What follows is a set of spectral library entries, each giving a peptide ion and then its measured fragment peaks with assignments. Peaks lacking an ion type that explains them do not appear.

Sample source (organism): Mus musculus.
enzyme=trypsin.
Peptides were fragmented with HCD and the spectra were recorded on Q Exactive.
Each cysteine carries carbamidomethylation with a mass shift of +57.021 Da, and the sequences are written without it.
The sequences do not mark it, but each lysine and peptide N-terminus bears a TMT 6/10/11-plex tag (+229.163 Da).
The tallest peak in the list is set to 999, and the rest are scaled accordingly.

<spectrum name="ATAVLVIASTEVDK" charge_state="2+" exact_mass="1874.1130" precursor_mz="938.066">
<mz_values>230.170 273.213 301.208 374.260 376.276 402.255 445.298 455.282 473.293 491.303 544.366 572.361 590.371 685.445 784.513 897.597 907.493 978.530 1091.617 1190.682</mz_values>
<intensity_values>999 156 280 83 862 313 151 77 727 168 128 719 139 668 399 144 146 186 122 86</intensity_values>
<label>"tag ion" "a(1)" "b(1)" "a(2)" "y(1)" "b(2)" "a(3)" "b(3)-H2O" "b(3)" "y(2)" "a(4)" "b(4)" "y(3)" "b(5)" "b(6)" "b(7)" "y(6)" "y(7)" "y(8)" "y(9)"</label>
</spectrum>
Estimated confidence: secure

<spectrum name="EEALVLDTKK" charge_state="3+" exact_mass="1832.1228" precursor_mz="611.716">
<mz_values>230.171 331.218 359.213 376.276 417.795 459.314 460.261 475.309 488.256 531.298 531.851 559.293 581.385 644.384 672.377 673.444 771.446 834.585 884.530 949.608 999.556 1062.692</mz_values>
<intensity_values>999 99 208 410 843 53 68 56 323 72 65 351 55 60 357 65 238 96 73 76 244 87</intensity_values>
<label>"tag ion" "a(1)" "b(1)" "y(1)" "y(3)++" "int TK" "a(2)" "y(4)++" "b(2)" "a(3)" "y(5)++" "b(3)" "y(6)++" "a(4)" "b(4)" "y(8)++" "b(5)" "y(3)" "b(6)" "y(4)" "b(7)" "y(5)"</label>
</spectrum>
Estimated confidence: secure

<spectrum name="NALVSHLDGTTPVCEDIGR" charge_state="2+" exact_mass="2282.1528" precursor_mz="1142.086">
<mz_values>110.072 158.093 175.119 215.114 225.098 230.171 232.141 316.219 344.214 345.225 357.160 387.256 405.108 415.251 460.252 500.339 528.335 599.409 601.229 627.403 696.428 714.435 749.318 823.500 833.482 851.497 945.448 964.581 1079.608 1133.566 1187.546 1204.563 1301.581 1302.573 1319.588 1432.674</mz_values>
<intensity_values>75 104 267 82 60 388 68 135 635 637 32 367 30 898 101 178 999 91 72 565 116 277 48 137 76 166 132 28 148 26 29 455 25 34 66 29</intensity_values>
<label>"H immonium" "y(1)-NH3" "y(1)" "y(2)-NH3" "int SH" "tag ion" "y(2)" "a(1)" "b(1)" "y(3)" "int PVC" "a(2)" "int CED" "b(2)" "y(4)" "a(3)" "b(3)" "a(4)" "int PVCED" "b(4)" "b(5)-H2O" "b(5)" "y(6)" "a(6)" "b(6)-H2O" "b(6)" "y(8)" "b(7)" "b(8)" "parent-NH3++" "y(11)-NH3" "y(11)" "y(12)-H2O" "y(12)-NH3" "y(12)" "y(13)"</label>
</spectrum>
Estimated confidence: secure

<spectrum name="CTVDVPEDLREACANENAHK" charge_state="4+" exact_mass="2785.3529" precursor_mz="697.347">
<mz_values>102.056 110.072 226.082 230.170 244.093 257.171 292.690 342.130 349.711 362.206 376.276 390.201 491.249 513.335 547.949 584.373 590.318 705.344 804.413 887.918 980.458 980.960 1145.535</mz_values>
<intensity_values>81 679 76 825 54 527 117 95 50 71 920 128 148 532 85 159 107 999 320 55 63 109 120</intensity_values>
<label>"E immonium" "H immonium" "int NE-H2O" "tag ion" "int NE" "y(2)++" "y(3)++" "int PED" "y(4)++" "a(1)" "y(1)" "b(1)" "b(2)" "y(2)" "y(12)+++" "y(3)" "b(3)" "b(4)" "b(5)" "b(13)++" "b(15)++" "b(15)++ 13C" "b(8)"</label>
</spectrum>
Estimated confidence: secure